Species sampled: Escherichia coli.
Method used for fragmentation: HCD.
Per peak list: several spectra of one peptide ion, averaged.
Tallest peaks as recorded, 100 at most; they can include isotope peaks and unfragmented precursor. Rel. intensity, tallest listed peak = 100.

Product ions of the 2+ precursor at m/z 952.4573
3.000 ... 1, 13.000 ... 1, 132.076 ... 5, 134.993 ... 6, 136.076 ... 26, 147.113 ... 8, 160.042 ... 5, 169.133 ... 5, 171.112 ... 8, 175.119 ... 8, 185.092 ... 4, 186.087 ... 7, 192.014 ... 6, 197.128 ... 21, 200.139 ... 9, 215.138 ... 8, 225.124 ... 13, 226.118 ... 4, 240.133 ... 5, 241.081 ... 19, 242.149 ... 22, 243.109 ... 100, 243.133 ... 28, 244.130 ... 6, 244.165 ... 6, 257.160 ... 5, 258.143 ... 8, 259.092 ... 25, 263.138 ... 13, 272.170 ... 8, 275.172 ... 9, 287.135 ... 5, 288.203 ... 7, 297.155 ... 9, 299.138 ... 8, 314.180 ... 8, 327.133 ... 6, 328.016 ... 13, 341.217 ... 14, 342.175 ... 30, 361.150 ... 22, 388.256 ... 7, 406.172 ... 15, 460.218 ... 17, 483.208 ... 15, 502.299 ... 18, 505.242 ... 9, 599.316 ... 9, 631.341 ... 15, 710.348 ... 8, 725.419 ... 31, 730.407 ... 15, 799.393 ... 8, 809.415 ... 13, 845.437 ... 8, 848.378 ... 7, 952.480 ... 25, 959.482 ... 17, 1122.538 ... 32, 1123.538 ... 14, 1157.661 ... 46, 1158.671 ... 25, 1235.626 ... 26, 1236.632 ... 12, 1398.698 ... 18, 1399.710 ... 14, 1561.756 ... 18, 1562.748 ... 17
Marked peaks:
136.08 → immonium Y
147.11 → y1
243.11 → b3
257.16 → y2-H2O
258.14 → y2-NH3
275.17 → y2
314.18 → a4
342.18 → b4
388.26 → y3
502.30 → y4
505.24 → b5
631.34 → y5
730.41 → y6
845.44 → y7
Potential peptides:
* GGQVYYLYN[Deamidated]DVENIQK, 50%
* GGQ[Deamidated]VYYLYNDVENIQK, 50%
The site of the modification is ambiguous.
Protein's organism: Escherichia coli